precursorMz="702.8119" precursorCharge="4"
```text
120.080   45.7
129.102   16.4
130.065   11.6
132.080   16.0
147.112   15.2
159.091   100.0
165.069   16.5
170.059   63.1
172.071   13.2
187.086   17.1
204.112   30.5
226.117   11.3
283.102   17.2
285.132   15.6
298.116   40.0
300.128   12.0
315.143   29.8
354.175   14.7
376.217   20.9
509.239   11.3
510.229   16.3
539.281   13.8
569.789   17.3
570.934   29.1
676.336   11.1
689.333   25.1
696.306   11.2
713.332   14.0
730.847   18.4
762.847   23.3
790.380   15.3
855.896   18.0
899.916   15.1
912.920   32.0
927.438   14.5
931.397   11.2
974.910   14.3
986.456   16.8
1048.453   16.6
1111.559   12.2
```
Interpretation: WQQGNVFSC(+47.98)SVM(+15.99)HEALHNHYTQK (high)
Theoretical neutral mass: 2807.2180 Da
Precursor mass error: +0.2 ppm
Explained intensity: 64%
Bond coverage: 14 of 22
Measured neutral mass: 2807.218 Da
Order not fixed by the main ion series: W1-Q2, Q3-V6, S10-V11, H13-E14, A15-L16, T21-Q22
Interpreted peaks:
```text
120.080   45.7 Imm-F
129.102   16.4 y1-H2O
130.065   11.6 none
132.080   16.0 none
147.112   15.2 y1
159.091   100.0 Imm-W
165.069   16.5 none
170.059   63.1 none
172.071   13.2 int(GN)
187.086   17.1 none
204.112   30.5 none
226.117   11.3 y5+++
283.102   17.2 none
285.132   15.6 none
298.116   40.0 b2-NH3
300.128   12.0 int(QGN)
315.143   29.8 b2
354.175   14.7 none
376.217   20.9 y3
509.239   11.3 none
510.229   16.3 none
539.281   13.8 y4
569.789   17.3 none
570.934   29.1 y14+++
676.336   11.1 y5
689.333   25.1 y11++
696.306   11.2 b6-NH3
713.332   14.0 b6
730.847   18.4 y12-CH4SO++
762.847   23.3 y12++
790.380   15.3 y6
855.896   18.0 y14++
899.916   15.1 none
912.920   32.0 none
927.438   14.5 y7
931.397   11.2 y15++
974.910   14.3 y16++
986.456   16.8 none
1048.453   16.6 y17++
1111.559   12.2 y9
```

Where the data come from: Species of origin: Homo sapiens. Experimental condition: material: cord blood serum; clinical group: HLA-conferred type 1 diabetes risk; time: birth. The protease used was trypsin. MS/MS on Q Exactive HF, fragmentation by HCD.